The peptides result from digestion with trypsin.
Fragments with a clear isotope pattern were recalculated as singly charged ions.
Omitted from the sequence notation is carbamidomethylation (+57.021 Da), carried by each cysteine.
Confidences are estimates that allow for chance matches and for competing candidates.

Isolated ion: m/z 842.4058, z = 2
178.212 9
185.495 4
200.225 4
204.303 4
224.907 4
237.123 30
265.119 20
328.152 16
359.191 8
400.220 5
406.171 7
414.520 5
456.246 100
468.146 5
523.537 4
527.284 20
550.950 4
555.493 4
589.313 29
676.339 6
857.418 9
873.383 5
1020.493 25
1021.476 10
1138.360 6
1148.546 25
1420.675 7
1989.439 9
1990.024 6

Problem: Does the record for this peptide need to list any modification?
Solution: Nope.

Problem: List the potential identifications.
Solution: {"TYTGLQYCAVAPPDK": "firm"}

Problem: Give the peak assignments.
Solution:
y4	456.246
a2	237.123
y10	1148.546
y9	1020.493
b2	265.119
y5	527.284
y8	857.418
y3	359.191
internal TGLQ	400.220

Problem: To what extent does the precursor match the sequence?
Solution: By calculation the m/z is 842.4060, which means an error of -0.2 ppm.

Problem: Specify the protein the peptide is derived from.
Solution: Copper transport protein (LOC113492578, A0A7E5VC66, Trichoplusia ni), residues 154 to 168.